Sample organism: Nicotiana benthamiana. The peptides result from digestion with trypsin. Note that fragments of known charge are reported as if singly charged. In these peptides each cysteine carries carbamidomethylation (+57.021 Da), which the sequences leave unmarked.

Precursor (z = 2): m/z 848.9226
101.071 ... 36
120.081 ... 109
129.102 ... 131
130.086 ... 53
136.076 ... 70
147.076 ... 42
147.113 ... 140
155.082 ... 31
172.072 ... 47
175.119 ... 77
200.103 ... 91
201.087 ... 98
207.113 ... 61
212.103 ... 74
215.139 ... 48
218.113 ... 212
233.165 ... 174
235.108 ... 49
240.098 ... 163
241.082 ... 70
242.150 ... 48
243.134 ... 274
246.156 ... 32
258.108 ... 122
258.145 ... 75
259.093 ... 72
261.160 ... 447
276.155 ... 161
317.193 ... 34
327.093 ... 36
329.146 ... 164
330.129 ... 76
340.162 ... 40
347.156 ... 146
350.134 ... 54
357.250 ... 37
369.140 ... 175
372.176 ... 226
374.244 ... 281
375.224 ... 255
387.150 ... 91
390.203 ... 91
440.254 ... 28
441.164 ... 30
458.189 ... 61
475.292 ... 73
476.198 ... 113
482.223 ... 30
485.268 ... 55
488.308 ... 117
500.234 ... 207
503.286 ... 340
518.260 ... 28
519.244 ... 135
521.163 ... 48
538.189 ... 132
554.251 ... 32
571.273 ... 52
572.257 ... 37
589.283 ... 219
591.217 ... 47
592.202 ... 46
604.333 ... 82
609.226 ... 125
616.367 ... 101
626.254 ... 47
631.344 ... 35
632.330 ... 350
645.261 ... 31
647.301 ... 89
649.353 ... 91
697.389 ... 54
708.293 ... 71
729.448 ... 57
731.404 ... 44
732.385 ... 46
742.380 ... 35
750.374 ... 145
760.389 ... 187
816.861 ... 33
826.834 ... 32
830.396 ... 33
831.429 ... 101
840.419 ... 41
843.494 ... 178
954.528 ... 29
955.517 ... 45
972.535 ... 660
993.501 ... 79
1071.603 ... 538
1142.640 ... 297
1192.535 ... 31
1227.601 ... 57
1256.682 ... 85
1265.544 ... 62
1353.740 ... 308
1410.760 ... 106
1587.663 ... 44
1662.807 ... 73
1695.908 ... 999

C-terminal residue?
The residue is lysine (K).

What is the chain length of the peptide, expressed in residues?
A total of 16 residues.

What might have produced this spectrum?
GNDGPNAVENLQIVEK, 90%

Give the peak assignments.
Q immonium = 101.071; y1-H2O = 129.102; y1-NH3 = 130.086; y1 = 147.113; b2 = 172.072; y2-H2O = 258.145; y2 = 276.155; b4-NH3 = 327.093; internal GPNA = 340.162; y3 = 375.224; y4 = 488.308; b6-NH3 = 538.189; b7-NH3 = 609.226; y5 = 616.367; b7 = 626.254; b8-NH3 = 708.293; y6 = 729.448; p-NH3^2 = 840.419; y7 = 843.494; y8-H2O = 954.528; y8-NH3 = 955.517; y8 = 972.535; y9 = 1071.603; y10 = 1142.640; y11 = 1256.682; y12 = 1353.740; y13 = 1410.760

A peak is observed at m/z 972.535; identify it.
m/z 972.535 is y8: the last 8 residues (ENLQIVEK), charge 1+.

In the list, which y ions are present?
y1, y2, y3, y4, y5, y6, y7, y8, y9, y10, y11, y12 and y13.